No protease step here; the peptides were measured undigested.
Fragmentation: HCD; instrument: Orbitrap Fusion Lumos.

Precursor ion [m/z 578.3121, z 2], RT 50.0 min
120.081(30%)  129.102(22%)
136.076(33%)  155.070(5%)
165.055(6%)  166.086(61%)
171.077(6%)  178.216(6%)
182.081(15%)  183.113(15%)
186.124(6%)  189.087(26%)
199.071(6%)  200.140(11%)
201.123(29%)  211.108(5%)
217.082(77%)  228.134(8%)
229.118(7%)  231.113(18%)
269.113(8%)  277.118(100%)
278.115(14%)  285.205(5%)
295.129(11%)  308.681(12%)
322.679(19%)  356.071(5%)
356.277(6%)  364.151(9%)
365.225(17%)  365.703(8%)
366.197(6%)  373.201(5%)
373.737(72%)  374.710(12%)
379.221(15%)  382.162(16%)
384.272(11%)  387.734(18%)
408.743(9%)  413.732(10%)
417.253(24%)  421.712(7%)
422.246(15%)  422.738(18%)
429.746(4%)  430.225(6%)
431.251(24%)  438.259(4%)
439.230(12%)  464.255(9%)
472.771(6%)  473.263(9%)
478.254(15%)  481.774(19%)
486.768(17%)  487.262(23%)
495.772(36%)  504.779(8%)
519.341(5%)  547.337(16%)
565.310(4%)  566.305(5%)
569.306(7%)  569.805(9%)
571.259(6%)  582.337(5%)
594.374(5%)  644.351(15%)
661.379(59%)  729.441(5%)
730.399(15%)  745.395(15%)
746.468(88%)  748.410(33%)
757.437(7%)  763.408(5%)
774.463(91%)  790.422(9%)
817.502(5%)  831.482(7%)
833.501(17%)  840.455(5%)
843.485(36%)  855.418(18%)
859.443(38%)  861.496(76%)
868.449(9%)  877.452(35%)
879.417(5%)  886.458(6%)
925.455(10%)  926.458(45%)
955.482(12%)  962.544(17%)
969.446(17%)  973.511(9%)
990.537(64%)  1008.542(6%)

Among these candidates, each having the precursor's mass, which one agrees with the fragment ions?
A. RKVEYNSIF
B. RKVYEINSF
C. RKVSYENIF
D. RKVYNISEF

The answer is D, RKVYNISEF.

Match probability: 0.99
Fragment ions:
120.081,F immonium
136.076,Y immonium
166.086,y1
183.113,internal IS-18
189.087,internal SE-28
199.071,internal SE-18
200.140,internal NI-28
201.123,internal IS
217.082,internal SE
228.134,internal NI
277.118,y2-18
278.115,internal YN
285.205,b2
295.129,y2
322.679,b5-17^2+
356.277,a3
364.151,y3-18
379.221,b6-17^2+
382.162,y3
384.272,b3
387.734,b6^2+
422.246,b7-18^2+
422.738,b7-17^2+
431.251,b7^2+
486.768,b8-18^2+
487.262,b8-17^2+
495.772,b8^2+
519.341,a4
547.337,b4
569.306,p-18^2+
569.805,p-18^2+ 13C
644.351,b5-17
661.379,b5
746.468,a6
757.437,b6-17
774.463,b6
833.501,a7
843.485,b7-18
861.496,b7
962.544,a8
973.511,b8-17
990.537,b8